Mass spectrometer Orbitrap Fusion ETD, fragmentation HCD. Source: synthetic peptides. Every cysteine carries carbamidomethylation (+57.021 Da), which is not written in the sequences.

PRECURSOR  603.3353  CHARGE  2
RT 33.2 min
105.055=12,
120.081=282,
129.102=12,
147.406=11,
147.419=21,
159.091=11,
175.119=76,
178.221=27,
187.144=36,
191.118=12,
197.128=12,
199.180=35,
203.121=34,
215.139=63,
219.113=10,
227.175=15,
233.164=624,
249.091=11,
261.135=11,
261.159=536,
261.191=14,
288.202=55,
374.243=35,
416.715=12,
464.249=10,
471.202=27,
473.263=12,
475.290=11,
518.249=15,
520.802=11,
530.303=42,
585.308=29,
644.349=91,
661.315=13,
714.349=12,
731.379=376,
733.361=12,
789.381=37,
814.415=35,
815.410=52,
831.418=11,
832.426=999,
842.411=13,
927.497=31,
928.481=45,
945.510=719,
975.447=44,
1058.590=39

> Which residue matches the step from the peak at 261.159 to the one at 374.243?
The gap equals 113.084 and corresponds to leucine or isoleucine (L/I), which has a residue mass of 113.084.

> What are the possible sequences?
FLITSNNQLR
How sure: 99%

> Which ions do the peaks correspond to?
{"imm(F)": 120.081, "y1": 175.119, "int. IT-CO": 187.144, "int. IT-H2O": 197.128, "int. LI-CO": 199.180, "int. IT": 215.139, "int. LI": 227.175, "a2": 233.164, "b2": 261.159, "y2": 288.202, "b3": 374.243, "y7(2+)": 416.715, "y8-H2O(2+)": 464.249, "y8(2+)": 473.263, "b4": 475.290, "y4": 530.303, "y5": 644.349, "y6-NH3": 714.349, "y6": 731.379, "y7-H2O": 814.415, "y7": 832.426, "y8-H2O": 927.497, "y8-NH3": 928.481, "y8": 945.510, "y9": 1058.590}